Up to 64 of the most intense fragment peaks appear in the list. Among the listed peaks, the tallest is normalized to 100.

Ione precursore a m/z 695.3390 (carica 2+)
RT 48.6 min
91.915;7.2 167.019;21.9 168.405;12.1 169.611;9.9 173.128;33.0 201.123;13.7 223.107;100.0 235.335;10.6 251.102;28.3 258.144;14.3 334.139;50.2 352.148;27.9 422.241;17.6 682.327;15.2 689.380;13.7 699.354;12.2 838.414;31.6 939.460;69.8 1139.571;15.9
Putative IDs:
* SYTVTGVEMFQK (confident)
Mods: none
Chemical formula: C62H96N14O20S
Precursor error: -0.8 ppm
Matched intensity: 83%
Observed mass: 1388.663 Da
Residues the ladder does not order: S1-Y2, G6-V7, E8-M9, F10-K12
Peak assignments:
91.915;7.2[n/a] 167.019;21.9[n/a] 168.405;12.1[n/a] 169.611;9.9[n/a] 173.128;33.0[TV-CO internal] 201.123;13.7[TV internal] 223.107;100.0[a2+] 235.335;10.6[n/a] 251.102;28.3[b2+] 258.144;14.3[y2-NH3+] 334.139;50.2[b3-H2O+] 352.148;27.9[b3+] 422.241;17.6[y3+] 682.327;15.2[y5+] 689.380;13.7[n/a] 699.354;12.2[n/a] 838.414;31.6[y7+] 939.460;69.8[y8+] 1139.571;15.9[y10+]

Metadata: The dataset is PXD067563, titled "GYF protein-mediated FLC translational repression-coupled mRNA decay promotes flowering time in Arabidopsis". The sample was obtained from Arabidopsis thaliana. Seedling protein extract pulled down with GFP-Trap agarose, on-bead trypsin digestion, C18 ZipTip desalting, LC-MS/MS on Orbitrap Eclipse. Recorded for this sample: material: seedlings; time: 1 week old; genotype: gyf-1 complemented with pGYF1-GYF1-GFP; treatment: GFP-Trap pull-down; extract: GFP-Trap immunoprecipitate, on-bead digest. Cleaved with trypsin. Run on Orbitrap Eclipse, fragmented with HCD.